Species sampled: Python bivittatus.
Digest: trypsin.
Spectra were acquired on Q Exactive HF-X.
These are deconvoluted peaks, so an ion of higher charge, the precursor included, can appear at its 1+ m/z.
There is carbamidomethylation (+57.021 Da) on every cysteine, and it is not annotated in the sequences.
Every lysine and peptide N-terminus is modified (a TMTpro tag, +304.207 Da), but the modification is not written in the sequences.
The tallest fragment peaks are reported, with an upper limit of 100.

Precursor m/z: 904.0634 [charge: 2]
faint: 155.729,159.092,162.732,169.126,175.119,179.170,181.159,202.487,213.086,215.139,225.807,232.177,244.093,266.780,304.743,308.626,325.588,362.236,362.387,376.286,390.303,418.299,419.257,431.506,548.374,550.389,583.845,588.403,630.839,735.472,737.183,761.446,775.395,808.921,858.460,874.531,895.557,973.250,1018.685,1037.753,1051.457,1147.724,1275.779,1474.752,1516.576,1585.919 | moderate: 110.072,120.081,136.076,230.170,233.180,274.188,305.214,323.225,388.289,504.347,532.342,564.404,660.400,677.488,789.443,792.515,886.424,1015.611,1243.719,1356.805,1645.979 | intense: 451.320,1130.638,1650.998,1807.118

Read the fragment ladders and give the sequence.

The neutral mass calculated from the precursor m/z 904.0634 and charge 2+ is 1806.112 Da.

The y series goes from the C-terminus, and its starting value is water plus a proton (19.018):
y1 451.320: +432.302 = K(+304.21)
y2 564.404: +113.084 = L/I
y3 677.488: +113.084 = L/I
y4 792.515: +115.027 = D
y6 1018.685: +226.170 = perhaps L/I + L/I
y7 1147.724: +129.039 = E
y8 1275.779: +128.055 = Q
From the end of the y ladder to the whole peptide (MH+): 531.34 = a gap that fits A + R, or L/I + N, or Q + V, after taking off the terminal +304.21 (order open)

b series, N-terminal end first, starting from the mass of a proton (1.007):
b1 362.236: +361.229 = G with the terminal +304.21
b2 419.257: +57.021 = G
b3 532.342: +113.085 = L/I
b4 660.400: +128.058 = Q
b5 789.443: +129.043 = E
b7 1015.611: +226.168 = perhaps L/I + L/I
b8 1130.638: +115.027 = D
b9 1243.719: +113.081 = L/I
b10 1356.805: +113.086 = L/I
How far from the last b ion to MH+ minus water? 432.30 = K(+304.21)

These singly charged ions give only part of the sequence: GGLQE<226.168>DLLK. I and L are not distinguished.

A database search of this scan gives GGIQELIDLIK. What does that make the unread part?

LI weighs 226.168, for the gap of 226.168.
Whole peptide: calculated 1806.111 Da, measured 1806.112.

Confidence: 99%
Marked peaks:
| m/z | ion |
|---|---|
| 1807.118 | precursor |
| 451.320 | y1 |
| 1130.638 | b8 |
| 789.443 | b5 |
| 677.488 | y3 |
| 792.515 | y4 |
| 1243.719 | b9 |
| 1015.611 | b7 |
| 305.214 | intact tag |
| 564.404 | y2 |
| 532.342 | b3 |
| 1356.805 | b10 |
| 660.400 | b4 |
| 504.347 | a3 |
| 362.236 | b1 |
| 419.257 | b2 |
| 1147.724 | y7 |
| 895.557 | precursor-NH3++ |
| 761.446 | a5 |
| 1018.685 | y6 |
| 1275.779 | y8 |